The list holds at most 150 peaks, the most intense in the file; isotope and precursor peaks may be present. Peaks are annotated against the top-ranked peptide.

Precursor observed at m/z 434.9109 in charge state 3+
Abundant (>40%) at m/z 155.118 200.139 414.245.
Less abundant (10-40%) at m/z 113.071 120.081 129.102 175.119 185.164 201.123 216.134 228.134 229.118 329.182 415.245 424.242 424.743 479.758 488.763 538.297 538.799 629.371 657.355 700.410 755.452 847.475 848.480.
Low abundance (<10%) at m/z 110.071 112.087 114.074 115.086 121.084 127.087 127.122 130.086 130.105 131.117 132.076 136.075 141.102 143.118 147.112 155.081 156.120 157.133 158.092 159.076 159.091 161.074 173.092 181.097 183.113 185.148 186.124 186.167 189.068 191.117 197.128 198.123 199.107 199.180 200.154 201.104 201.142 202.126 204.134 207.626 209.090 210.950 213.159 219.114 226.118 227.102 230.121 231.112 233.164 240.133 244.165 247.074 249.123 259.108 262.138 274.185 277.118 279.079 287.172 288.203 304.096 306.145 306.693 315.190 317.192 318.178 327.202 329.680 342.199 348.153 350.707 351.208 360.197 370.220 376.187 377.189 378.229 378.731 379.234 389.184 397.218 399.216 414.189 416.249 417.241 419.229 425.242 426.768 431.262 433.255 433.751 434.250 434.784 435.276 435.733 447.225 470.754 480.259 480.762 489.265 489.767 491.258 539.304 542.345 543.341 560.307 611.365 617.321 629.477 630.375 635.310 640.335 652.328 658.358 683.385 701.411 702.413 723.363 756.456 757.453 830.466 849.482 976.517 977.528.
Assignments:
y1 +R 175.119
y3 +AA 317.192
y4 +P 414.245
y4^2 207.626
y5 +K 542.345
y6 +S 629.371
y6^2 315.190
y7 +A 700.410
y7^2 350.707
y8 +F 847.475
y8^2 424.242
y9 +E 976.517
y9^2 488.763
y10^2 +V 538.297
b2 +[+57.0215]-GI 228.134
b3 +V 327.202
y1-NH3 158.092
y4-NH3 397.218
y6-H2O 611.365
y7-NH3 683.385
y9-H2O^2 479.758
a2 200.139
int AS 159.076
int IV-CO 185.164
int FA-CO 191.117
int SK-H2O 198.123
int VE-CO 201.123
int IV 213.159
int SK 216.134
int FA 219.114
int VE 229.118
int PAA 240.133
int EF-CO 249.123
int EF-H2O 259.108
int EF 277.118
int ASK 287.172
int FAS 306.145
int IVE 342.199
int EFA 348.153
int VEF 376.187
int VEFA 447.225
imm(R-NH3) 112.087
imm(F) 120.081
imm(F) 13C 121.084
int IV-CO 13C 186.167
int VE-CO 13C 202.126
int VE 13C 230.121
y7^2 13C 351.208
int VEF 13C 377.189
y4 13C 415.245
y4 13C2 416.249
y8^2 13C 424.743
y8^2 13C2 425.242
y9-H2O^2 13C 480.259
y9-H2O^2 13C2 480.762
y9^2 13C 489.265
y9^2 13C2 489.767
y10^2 13C 538.799
y10^2 13C2 539.304
y6 13C 630.375
y7 13C 701.411
y7 13C2 702.413
y8 13C 848.480
y8 13C2 849.482
y9 13C 977.528
What it could be:
- [+57.0215]-GIVEFASKPAAR, 65%
Observed mass: 1301.711 Da

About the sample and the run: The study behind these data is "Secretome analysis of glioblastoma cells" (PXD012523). Organism: Homo sapiens. Sample details: strain: LN308 glioblastoma cell line; material: conditioned medium (secretome); medium: serum-free DMEM; extract: ethanol-precipitated proteins, tryptic digest. Proteins were cut into peptides with trypsin. Measured on Q Exactive (HCD).